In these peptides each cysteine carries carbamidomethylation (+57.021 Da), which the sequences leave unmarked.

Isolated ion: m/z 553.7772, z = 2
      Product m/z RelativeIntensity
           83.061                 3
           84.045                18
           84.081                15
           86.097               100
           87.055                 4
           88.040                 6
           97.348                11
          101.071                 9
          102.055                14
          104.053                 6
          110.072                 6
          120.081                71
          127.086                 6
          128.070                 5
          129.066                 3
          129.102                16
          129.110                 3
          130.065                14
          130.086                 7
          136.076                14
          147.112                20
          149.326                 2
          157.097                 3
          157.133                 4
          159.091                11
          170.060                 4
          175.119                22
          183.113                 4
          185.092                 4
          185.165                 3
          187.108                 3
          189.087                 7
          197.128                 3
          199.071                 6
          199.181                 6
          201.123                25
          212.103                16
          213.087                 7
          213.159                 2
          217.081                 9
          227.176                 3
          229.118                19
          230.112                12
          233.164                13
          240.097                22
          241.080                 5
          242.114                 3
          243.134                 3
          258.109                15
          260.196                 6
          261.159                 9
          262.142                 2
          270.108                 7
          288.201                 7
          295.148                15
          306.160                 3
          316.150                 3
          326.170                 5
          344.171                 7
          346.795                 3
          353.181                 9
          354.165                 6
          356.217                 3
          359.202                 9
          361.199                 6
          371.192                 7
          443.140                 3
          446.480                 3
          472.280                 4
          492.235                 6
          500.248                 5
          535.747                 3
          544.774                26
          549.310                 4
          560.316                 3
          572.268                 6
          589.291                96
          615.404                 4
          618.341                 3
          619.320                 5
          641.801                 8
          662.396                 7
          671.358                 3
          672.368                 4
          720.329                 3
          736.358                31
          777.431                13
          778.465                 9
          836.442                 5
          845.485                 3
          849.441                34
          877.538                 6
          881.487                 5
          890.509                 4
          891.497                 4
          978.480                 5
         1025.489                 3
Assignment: QELFPMWR
Confidence: 0.99
Mods: none
Precursor mass error: +1.8 ppm
Explained intensity: 59%
Bonds covered: 7 of 7
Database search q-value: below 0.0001
Precursor neutral mass: 1105.540 Da
Order not shown by the fragments: none
Peaks accounted for:
175.12: y1
361.20: y2
492.24: y3
589.29: y4
295.15: y4^2+
736.36: y5
849.44: y6
978.48: y7
258.11: b2
371.19: b3
344.17: y2-NH3
572.27: y4-NH3
240.10: b2-H2O
241.08: b2-NH3
353.18: b3-H2O
354.17: b3-NH3
500.25: b4-H2O
101.07: a1
230.11: a2
544.77: parent-H2O^2+
233.16: int LF-CO
243.13: int EL
261.16: int LF
84.05: immonium E-H2O
86.10: immonium L/I
102.06: immonium E
104.05: immonium M
120.08: immonium F
159.09: immonium W

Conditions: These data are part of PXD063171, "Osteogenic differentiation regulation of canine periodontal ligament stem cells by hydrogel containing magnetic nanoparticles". Sample origin: Canis lupus lupus. Experimental condition: material: periodontal ligament stem cells. Proteolysis was carried out with trypsin. The mass spectrometer was Q Exactive.